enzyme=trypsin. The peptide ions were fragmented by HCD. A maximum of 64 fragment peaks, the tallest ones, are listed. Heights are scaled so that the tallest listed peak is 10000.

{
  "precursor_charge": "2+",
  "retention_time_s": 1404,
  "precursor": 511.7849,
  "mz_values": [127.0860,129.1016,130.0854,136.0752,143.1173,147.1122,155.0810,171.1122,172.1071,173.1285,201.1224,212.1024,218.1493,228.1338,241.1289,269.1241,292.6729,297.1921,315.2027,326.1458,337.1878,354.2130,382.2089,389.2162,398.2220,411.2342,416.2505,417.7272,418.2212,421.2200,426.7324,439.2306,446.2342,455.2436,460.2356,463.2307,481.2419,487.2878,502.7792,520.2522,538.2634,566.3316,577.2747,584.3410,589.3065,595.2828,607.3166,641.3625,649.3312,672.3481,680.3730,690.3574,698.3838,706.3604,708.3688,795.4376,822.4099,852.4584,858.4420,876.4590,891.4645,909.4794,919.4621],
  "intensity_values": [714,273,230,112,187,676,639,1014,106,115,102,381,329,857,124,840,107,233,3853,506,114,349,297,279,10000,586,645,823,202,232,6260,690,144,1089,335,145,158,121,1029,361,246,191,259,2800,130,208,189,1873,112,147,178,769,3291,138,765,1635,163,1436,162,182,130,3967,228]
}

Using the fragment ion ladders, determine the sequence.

Neutral precursor mass: 1021.555 Da, from m/z 511.7849 at charge 2+.

y ions, from the C-terminus, starting at water plus a proton (19.018):
y1 147.1122: +128.0944 = K
y2 218.1493: +71.0371 = A
y3 315.2027: +97.0534 = P
y4 416.2505: +101.0478 = T
y5 487.2878: +71.0373 = A
y6 584.3410: +97.0532 = P
y7 641.3625: +57.0215 = G
y8 698.3838: +57.0213 = G
y9 795.4376: +97.0538 = P
y10 852.4584: +57.0208 = G
y11 909.4794: +57.0210 = G
Step from the final y ion to the whole peptide (MH+): 113.08 = L/I

b ions, from the N-terminus, starting at a proton (1.007):
b2 171.1122: +170.1049 = a gap (could be A + V, or G + L/I, in either order)
b3 228.1338: +57.0216 = G
b5 382.2089: +154.0751 = a gap (could be G + P, in either order)
b6 439.2306: +57.0217 = G
b8 607.3166: +168.0860 = a gap (could be A + P, in either order)
b9 708.3688: +101.0522 = T
b11 876.4590: +168.0902 = a gap (could be A + P, in either order)
Last b -> MH+ - H2O (whole peptide): 128.09 = K

Record: peptide LGGPGGPATPAK, matched; mass 1021.556 Da, calculated. The steps do not tell L from I, so the letters chosen there are not shown by the ladders.

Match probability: 99%
Fragment ions: internal GP-CO = 127.0860, y(1)-H2O = 129.1016, y(1)-NH3 = 130.0854, a(2) = 143.1173, y(1) = 147.1122, internal GP = 155.0810, b(2) = 171.1122, y(2)-NH3 = 201.1224, internal GGP = 212.1024, y(2) = 218.1493, b(3) = 228.1338, internal GGPG = 269.1241, y(6)++ = 292.6729, y(3)-H2O = 297.1921, y(3) = 315.2027, a(5) = 354.2130, b(5) = 382.2089, y(9)-H2O++ = 389.2162, y(9)++ = 398.2220, a(6) = 411.2342, y(4) = 416.2505, y(10)-H2O++ = 417.7272, y(10)-NH3++ = 418.2212, b(6)-H2O = 421.2200, y(10)++ = 426.7324, b(6) = 439.2306, y(11)-H2O++ = 446.2342, y(11)++ = 455.2436, internal PGGPAT = 481.2419, y(5) = 487.2878, precursor-H2O++ = 502.7792, y(6)-H2O = 566.3316, y(6) = 584.3410, b(8)-H2O = 589.3065, b(8) = 607.3166, y(7) = 641.3625, y(8)-H2O = 680.3730, b(9)-H2O = 690.3574, y(8) = 698.3838, b(9) = 708.3688, y(9) = 795.4376, y(10) = 852.4584, b(11)-H2O = 858.4420, b(11) = 876.4590, y(11)-H2O = 891.4645, y(11) = 909.4794